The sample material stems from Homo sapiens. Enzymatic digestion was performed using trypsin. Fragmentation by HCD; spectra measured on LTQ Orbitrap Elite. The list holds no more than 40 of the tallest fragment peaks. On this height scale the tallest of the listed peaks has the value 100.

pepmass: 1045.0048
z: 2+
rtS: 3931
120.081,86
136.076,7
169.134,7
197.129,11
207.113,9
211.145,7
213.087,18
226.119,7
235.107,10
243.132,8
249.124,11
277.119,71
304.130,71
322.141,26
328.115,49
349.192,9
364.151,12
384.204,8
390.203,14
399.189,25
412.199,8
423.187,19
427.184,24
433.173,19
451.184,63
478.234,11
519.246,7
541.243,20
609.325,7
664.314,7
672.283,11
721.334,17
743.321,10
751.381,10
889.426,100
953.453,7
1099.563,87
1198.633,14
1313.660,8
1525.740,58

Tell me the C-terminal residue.
That is lysine (K).

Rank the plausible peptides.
{"SSFEIPDDVPLPAGWEMAK": "confident, 99%"}

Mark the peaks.
imm(F) = 120.08, int. VP-CO = 169.13, int. VP = 197.13, int. SF-CO = 207.11, int. IP = 211.15, int. PD = 213.09, int. PAG = 226.12, int. SF = 235.11, int. EI = 243.13, int. FE-CO = 249.12, int. FE = 277.12, b3-H2O = 304.13, b3 = 322.14, int. PDD = 328.12, y3 = 349.19, int. SFE = 364.15, int. FEI = 390.20, int. PAGW = 412.20, a4 = 423.19, int. PDDV = 427.18, b4-H2O = 433.17, b4 = 451.18, y4 = 478.23, int. PAGWE = 541.24, y5 = 664.31, int. PAGWEM = 672.28, y6 = 721.33, y8 = 889.43, y10 = 1099.56, y11 = 1198.63, y12 = 1313.66, y14 = 1525.74

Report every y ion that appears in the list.
y3, y4, y5, y6, y8, y10, y11, y12 and y14.

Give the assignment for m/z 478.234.
The peak at m/z 478.234 is the ion y4, which here means the last 4 residues (EMAK), charge 1+.